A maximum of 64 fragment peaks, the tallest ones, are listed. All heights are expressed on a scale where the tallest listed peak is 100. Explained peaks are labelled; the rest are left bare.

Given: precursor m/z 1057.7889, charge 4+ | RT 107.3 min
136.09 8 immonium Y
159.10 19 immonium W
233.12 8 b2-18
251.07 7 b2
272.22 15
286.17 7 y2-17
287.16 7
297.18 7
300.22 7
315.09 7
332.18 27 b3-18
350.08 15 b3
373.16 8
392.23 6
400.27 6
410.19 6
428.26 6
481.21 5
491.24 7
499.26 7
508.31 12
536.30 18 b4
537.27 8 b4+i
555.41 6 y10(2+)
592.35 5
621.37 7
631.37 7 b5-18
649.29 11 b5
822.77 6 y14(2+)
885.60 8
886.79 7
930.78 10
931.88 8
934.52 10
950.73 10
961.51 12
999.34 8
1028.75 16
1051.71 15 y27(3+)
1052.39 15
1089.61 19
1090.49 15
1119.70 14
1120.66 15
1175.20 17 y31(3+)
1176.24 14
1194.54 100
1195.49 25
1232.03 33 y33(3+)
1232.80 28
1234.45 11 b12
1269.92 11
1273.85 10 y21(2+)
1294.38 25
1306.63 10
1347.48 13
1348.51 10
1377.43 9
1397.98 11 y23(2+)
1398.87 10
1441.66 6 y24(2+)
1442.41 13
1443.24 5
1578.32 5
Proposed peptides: {"YSVWIGGSILASLSTFQQMWISKQEYDESGPSIVHRK": "85%"}
Mass error: +3.9 ppm; Bonds covered: 12 of 36; Observed mass: 4227.126 Da

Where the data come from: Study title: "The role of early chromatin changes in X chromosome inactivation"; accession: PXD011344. The biological source of the sample is Mus musculus. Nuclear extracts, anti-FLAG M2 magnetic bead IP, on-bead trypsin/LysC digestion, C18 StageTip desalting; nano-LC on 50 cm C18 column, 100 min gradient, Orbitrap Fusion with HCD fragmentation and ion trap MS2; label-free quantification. Sample details: strain: TX1072 female embryonic stem cell line or derived clone; material: embryonic stem cell nuclear extract; extract: anti-FLAG immunoprecipitation, on-bead digest. The proteins had been digested by trypsin. Acquisition details: instrument Orbitrap Fusion, fragmentation HCD. MS2 resolution: low (0.5 m/z tolerance).